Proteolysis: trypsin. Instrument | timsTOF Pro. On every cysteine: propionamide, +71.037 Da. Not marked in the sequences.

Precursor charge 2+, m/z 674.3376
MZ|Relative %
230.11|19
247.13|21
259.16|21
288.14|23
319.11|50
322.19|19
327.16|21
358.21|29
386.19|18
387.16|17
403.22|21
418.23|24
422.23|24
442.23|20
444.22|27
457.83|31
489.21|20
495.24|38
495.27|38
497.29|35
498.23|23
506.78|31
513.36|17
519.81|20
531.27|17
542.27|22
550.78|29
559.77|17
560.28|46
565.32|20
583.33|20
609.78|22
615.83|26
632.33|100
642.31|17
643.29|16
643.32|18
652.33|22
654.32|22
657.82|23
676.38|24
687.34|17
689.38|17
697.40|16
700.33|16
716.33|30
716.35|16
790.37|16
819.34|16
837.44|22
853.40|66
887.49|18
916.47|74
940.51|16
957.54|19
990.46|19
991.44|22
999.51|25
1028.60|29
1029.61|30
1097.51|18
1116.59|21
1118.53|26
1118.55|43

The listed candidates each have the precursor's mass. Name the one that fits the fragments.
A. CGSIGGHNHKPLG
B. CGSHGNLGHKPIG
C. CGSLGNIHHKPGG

The answer is CGSLGNIHHKPGG, option C. b and y ions that find a matching peak: 4 for A, 2 for B and 13 for C.

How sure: confident
Matched peaks:
| m/z | ion |
|---|---|
| 632.33 | y6 |
| 916.47 | y9 |
| 853.40 | b8 |
| 319.11 | b3 |
| 1118.55 | b10 |
| 495.27 | y5 |
| 716.33 | b7 |
| 358.21 | y4 |
| 550.78 | b10-18^2 |
| 1116.59 | y11 |
| 403.22 | int(HHK) |
| 489.21 | b5 |
| 230.11 | y3 |
| 990.46 | b9 |
| 559.77 | b10^2 |